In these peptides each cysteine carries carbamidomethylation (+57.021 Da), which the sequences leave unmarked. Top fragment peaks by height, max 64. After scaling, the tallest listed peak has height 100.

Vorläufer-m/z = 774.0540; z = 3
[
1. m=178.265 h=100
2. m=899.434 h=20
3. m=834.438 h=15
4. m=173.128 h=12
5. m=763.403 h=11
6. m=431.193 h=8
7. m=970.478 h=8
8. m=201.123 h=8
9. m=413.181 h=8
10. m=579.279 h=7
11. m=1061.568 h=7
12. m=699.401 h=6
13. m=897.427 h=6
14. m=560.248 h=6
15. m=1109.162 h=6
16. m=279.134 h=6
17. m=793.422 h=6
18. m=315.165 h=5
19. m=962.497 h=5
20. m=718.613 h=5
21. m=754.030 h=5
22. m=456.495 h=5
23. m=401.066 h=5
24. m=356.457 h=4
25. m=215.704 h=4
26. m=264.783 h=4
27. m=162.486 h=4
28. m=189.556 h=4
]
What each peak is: no assignments
Ranked matches: unidentified

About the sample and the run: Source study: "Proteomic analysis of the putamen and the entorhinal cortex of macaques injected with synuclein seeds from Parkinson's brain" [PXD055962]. Experimental condition: organism: Papio (baboon). Digestion was done with trypsin. Data were collected with HCD fragmentation on Orbitrap Fusion Lumos.